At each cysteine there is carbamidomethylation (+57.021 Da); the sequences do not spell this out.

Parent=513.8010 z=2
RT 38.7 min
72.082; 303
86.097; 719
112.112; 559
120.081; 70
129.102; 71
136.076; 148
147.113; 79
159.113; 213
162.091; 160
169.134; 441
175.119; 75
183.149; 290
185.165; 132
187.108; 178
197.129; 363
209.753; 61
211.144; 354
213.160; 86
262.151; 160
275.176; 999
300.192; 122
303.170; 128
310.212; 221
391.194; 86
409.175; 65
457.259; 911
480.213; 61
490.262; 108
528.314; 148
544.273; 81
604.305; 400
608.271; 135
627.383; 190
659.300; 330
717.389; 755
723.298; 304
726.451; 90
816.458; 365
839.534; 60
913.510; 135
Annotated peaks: 72.082 imm. V, 86.097 imm. L/I, 169.134 int(PV-CO), 175.119 y1, 183.149 a2, 185.165 int(VL-CO), 197.129 int(PV), 211.144 b2, 213.160 int(VL), 262.151 y2, 310.212 b3, 391.194 y3, 457.259 y8++, 490.262 y4, 604.305 y5, 717.389 y6, 816.458 y7, 913.510 y8
Putative peptide: LPVLNVESR
Confidence in the match: 0.99
Runners-up: -
Mods: none; Calculated mass: 1025.5869 Da; Matched intensity: 58%; Backbone bonds with an ion: 8 of 8; Taxon: Synechocystis sp.; Neutral mass: 1025.587 Da; Residues the ladder does not order: none
Likely co-fragmented peptide: SVIVVGPNLK/2 at m/z 513.32, with 147.113 y1, 187.108 b2, 300.192 b3, 528.314 y5, 627.383 y6, 726.451 y7, 839.534 y8

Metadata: The sample derives from Synechocystis sp. PCC 6803 substr. GT-I. Recorded for this sample: strain: PCC 6803 substrain GT-I; material: cells; medium: BG-11; setting: turbidostat photobioreactor, artificial day-night light regime, 7% CO2. For digestion, trypsin was used. Which instrument and fragmentation? Q Exactive HF and HCD.